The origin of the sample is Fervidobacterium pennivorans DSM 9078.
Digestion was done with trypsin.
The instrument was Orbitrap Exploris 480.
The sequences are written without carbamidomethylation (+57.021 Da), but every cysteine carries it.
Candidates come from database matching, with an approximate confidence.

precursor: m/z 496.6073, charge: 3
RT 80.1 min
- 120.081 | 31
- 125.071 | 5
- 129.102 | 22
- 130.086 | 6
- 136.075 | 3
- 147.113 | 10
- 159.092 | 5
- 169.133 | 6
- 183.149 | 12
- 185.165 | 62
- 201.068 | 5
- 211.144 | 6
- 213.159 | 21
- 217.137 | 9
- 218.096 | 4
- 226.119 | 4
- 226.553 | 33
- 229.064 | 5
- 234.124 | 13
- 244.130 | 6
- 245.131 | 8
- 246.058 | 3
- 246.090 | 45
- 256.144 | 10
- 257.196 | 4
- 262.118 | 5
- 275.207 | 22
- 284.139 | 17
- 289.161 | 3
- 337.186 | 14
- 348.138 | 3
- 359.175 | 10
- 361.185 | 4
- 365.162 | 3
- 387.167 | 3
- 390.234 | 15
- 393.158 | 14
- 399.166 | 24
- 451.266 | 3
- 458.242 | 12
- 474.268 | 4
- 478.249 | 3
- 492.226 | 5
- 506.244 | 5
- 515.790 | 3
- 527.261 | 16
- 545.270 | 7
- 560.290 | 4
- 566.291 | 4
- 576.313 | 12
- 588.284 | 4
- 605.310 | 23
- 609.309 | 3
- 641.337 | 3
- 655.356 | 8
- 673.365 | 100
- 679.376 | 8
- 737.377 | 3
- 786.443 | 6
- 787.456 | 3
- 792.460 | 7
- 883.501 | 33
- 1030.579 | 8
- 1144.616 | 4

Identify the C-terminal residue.
K = lysine.

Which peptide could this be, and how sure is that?
VIMNFPIPWDKK (very high)

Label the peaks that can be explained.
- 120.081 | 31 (imm(F))
- 125.071 | 5 (?)
- 129.102 | 22 (y1-H2O)
- 130.086 | 6 (y1-NH3)
- 136.075 | 3 (?)
- 147.113 | 10 (y1)
- 159.092 | 5 (imm(W))
- 169.133 | 6 (?)
- 183.149 | 12 (int PI-CO)
- 185.165 | 62 (a2)
- 201.068 | 5 (?)
- 211.144 | 6 (int PI)
- 213.159 | 21 (b2)
- 217.137 | 9 (int IM-CO)
- 218.096 | 4 (int MN-CO)
- 226.119 | 4 (?)
- 226.553 | 33 (?)
- 229.064 | 5 (?)
- 234.124 | 13 (int NF-CO)
- 244.130 | 6 (int DK)
- 245.131 | 8 (int IM)
- 246.058 | 3 (?)
- 246.090 | 45 (int MN)
- 256.144 | 10 (int PW-CO)
- 257.196 | 4 (y2-H2O)
- 262.118 | 5 (int NF)
- 275.207 | 22 (y2)
- 284.139 | 17 (int PW)
- 289.161 | 3 (?)
- 337.186 | 14 (y5^2)
- 348.138 | 3 (?)
- 359.175 | 10 (int IMN)
- 361.185 | 4 (?)
- 365.162 | 3 (?)
- 387.167 | 3 (?)
- 390.234 | 15 (y3)
- 393.158 | 14 (int MNF)
- 399.166 | 24 (int PWD)
- 451.266 | 3 (?)
- 458.242 | 12 (b4)
- 474.268 | 4 (?)
- 478.249 | 3 (?)
- 492.226 | 5 (?)
- 506.244 | 5 (int IMNF)
- 515.790 | 3 (y8^2)
- 527.261 | 16 (int PWDK)
- 545.270 | 7 (?)
- 560.290 | 4 (?)
- 566.291 | 4 (?)
- 576.313 | 12 (y4)
- 588.284 | 4 (b5-NH3)
- 605.310 | 23 (b5)
- 609.309 | 3 (?)
- 641.337 | 3 (?)
- 655.356 | 8 (y5-H2O)
- 673.365 | 100 (y5)
- 679.376 | 8 (?)
- 737.377 | 3 (?)
- 786.443 | 6 (y6)
- 787.456 | 3 (?)
- 792.460 | 7 (?)
- 883.501 | 33 (y7)
- 1030.579 | 8 (?)
- 1144.616 | 4 (y9)

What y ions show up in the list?
y1, y2, y3, y4, y5, y6, y7, y8 and y9.